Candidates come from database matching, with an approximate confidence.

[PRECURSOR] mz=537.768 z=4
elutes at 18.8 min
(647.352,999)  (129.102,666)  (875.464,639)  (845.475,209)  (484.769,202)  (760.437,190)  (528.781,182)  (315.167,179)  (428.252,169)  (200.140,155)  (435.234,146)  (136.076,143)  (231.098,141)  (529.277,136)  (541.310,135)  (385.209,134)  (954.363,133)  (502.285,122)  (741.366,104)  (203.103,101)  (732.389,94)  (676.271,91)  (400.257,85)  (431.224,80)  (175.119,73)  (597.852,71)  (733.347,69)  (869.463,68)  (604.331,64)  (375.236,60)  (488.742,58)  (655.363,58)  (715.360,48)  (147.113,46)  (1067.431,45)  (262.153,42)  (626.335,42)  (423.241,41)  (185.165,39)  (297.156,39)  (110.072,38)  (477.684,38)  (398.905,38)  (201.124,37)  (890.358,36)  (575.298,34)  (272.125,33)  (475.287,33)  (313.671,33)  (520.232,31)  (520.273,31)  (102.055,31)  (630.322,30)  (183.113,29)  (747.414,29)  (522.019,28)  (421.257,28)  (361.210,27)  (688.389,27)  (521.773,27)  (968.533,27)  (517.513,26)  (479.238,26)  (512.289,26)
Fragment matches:
  102.055 imm E
  110.072 imm H
  136.076 imm Y
  175.119 y1
  262.153 y2
  313.671 y5(2+)
  361.210 y9(3+)
  375.236 y3
  398.905 y10(3+)
  435.234 y7(2+)
  477.684 b7(2+)
  484.769 y8(2+)
  512.289 y4
  521.773 prec-CH4SO(4+)
  522.019 prec-CH4SO(4+) isotope
  541.310 y9(2+)
  597.852 y10(2+)
  626.335 y5
  655.363 y11(2+)
  676.271 b5
  741.366 y6
  869.463 y7
  954.363 b7
  968.533 y8
  1067.431 b8
Potential peptides:
#1 M[Oxidation]NREEYDLLVKDNHISR (confident)
Modifications: oxidation on M1; Chemical formula: C90H146N28O31S; Monoisotopic mass: 2147.0430 Da; Intensity explained: 25%; Protein: Pyridoxamine 5'-phosphate oxidase (MMP0852, Q6LYX7); Protein's organism: Methanococcus maripaludis
Another precursor seems to contribute: AKDIPEFVR (2+), giving b2 200.140, b3 315.167, y3 421.257, b4 428.252, y5 647.352, y6 760.437, y7 875.464

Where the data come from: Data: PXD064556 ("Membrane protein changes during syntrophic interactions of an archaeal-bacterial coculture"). Species in the dataset: Nitratidesulfovibrio vulgaris str. Hildenborough and Methanococcus maripaludis S2. The sample: treatment: monoculture; material: whole cells; medium: CCMA medium, anaerobic, 37 °C; time: stationary phase. Peptides were generated by digestion with trypsin. MS/MS on Orbitrap Exploris 480, fragmentation by HCD.